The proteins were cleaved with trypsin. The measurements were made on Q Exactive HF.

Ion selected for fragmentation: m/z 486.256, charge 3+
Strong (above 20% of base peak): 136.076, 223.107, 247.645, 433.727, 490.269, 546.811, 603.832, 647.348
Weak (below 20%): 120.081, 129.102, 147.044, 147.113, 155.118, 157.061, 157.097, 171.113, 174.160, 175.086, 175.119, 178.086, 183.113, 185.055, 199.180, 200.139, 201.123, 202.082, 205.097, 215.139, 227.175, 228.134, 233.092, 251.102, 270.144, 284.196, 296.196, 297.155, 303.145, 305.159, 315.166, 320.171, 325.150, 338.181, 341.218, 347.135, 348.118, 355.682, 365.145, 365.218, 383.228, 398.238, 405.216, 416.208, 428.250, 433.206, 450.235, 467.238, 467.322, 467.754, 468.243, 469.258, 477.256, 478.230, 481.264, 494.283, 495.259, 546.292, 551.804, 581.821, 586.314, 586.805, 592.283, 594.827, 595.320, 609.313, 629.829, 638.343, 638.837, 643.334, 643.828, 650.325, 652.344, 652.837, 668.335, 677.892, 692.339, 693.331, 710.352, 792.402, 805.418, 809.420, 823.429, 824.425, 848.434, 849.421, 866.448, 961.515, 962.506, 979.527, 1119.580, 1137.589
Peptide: YSNLIGVTDYRR (moderate); alternatively YSNLLGVTDYRR (very low)
Leucine and isoleucine cannot be told apart here.
Precursor neutral mass: 1455.746 Da
Fragment assignments for the first candidate: 136.076 -> imm. Y; 647.348 -> y11 2+; 603.832 -> y10 2+; 490.269 -> y8 2+; 433.727 -> y7 2+; 223.107 -> a2; 546.811 -> y9 2+; 247.645 -> y3 2+; 849.421 -> y7-NH3; 175.119 -> y1; 494.283 -> y3; 638.837 -> y11-NH3 2+; 202.082 -> int. SN; 200.139 -> int. NL-CO; 129.102 -> int. GV-CO; 251.102 -> b2; 315.166 -> int. SNL; 693.331 -> y5-NH3; 228.134 -> int. NL; 595.320 -> y10-NH3 2+; 866.448 -> y7; 365.145 -> b3; 638.343 -> y11-H2O 2+; 710.352 -> y5; 848.434 -> y7-H2O; 609.313 -> y4; 962.506 -> y8-NH3; 347.135 -> b3-H2O; 450.235 -> a4; 477.256 -> y3-NH3; 405.216 -> y6 2+; 341.218 -> int. NLI; 199.180 -> int. LI-CO; 355.682 -> y5 2+; 478.230 -> b4; 183.113 -> int. VT-H2O; 233.092 -> b2-H2O; 979.527 -> y8; 592.283 -> y4-NH3; 297.155 -> int. SNL-H2O; 792.402 -> y6-NH3; 428.250 -> int. SNLI; 157.097 -> int. GV; 481.264 -> y8-H2O 2+; 171.113 -> int. IG; 284.196 -> int. LIG; 594.827 -> y10-H2O 2+; 398.238 -> int. NLIG; 961.515 -> y8-H2O; 201.123 -> int. VT; 305.159 -> y4 2+; 809.420 -> y6; 227.175 -> int. LI; 348.118 -> b3-NH3; 320.171 -> int. YR